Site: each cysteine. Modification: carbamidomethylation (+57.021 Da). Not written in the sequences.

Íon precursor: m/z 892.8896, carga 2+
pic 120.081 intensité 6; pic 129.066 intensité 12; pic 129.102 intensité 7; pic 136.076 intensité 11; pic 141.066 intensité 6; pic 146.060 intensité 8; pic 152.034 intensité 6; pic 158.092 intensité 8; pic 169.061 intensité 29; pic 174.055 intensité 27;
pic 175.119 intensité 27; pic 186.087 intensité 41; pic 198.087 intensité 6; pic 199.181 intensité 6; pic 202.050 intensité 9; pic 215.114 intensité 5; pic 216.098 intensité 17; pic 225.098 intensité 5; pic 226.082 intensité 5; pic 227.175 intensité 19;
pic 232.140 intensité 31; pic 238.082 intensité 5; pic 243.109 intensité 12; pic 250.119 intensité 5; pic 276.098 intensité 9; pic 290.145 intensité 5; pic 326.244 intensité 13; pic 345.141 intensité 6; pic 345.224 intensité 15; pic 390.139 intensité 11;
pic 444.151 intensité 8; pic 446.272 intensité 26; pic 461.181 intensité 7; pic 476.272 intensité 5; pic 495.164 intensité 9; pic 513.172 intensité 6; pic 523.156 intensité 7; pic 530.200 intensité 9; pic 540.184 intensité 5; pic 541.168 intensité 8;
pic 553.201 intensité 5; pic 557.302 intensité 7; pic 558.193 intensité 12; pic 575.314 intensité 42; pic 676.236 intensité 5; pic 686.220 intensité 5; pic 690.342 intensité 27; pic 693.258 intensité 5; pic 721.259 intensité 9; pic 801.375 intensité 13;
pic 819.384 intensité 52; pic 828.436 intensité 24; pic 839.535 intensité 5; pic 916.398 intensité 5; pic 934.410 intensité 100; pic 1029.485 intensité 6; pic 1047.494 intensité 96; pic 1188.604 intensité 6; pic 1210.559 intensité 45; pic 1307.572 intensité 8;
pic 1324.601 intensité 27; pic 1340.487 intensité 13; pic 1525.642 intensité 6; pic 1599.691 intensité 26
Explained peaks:
immonium Y 136.076
a2 158.092
b2-NH3 169.061
y1 175.119
b2 186.087
a3 215.114
b3-H2O 225.098
b3-NH3 226.082
y2 232.140
b3 243.109
internal GW(+31.99) 276.098
y3 345.224
internal GW(+31.99)N 390.139
b4-NH3 444.151
y4 446.272
b4 461.181
internal GW(+31.99)NY 553.201
y5-H2O 557.302
b5-NH3 558.193
y5 575.314
y6 690.342
b6-NH3 721.259
y7-H2O 801.375
y7 819.384
y8-H2O 916.398
y8 934.410
y9-H2O 1029.485
y9 1047.494
y10 1210.559
y11-NH3 1307.572
y11 1324.601
y12-NH3 1525.642
y13 1599.691
Putative IDs:
  GQGW(+31.99)NYLDEDETLGR (prob. 90%)
Modifications: dioxidation on W4 | Chemical formula: C75H109N21O30 | Calculated mass: 1783.7649 Da | Mass error: -0.2 ppm | Explained intensity: 73% | Bond coverage: 13 of 14 | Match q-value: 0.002 | Measured neutral mass: 1783.765 Da

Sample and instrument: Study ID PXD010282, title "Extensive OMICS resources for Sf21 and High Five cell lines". Species listed for the study: Spodoptera frugiperda and Trichoplusia ni. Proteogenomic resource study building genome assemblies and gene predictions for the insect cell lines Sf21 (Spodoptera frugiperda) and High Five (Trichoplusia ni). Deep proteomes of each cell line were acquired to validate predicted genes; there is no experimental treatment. Protein cleavage by trypsin. Fragment peaks have been charge-reduced to 1+ wherever their charge could be determined.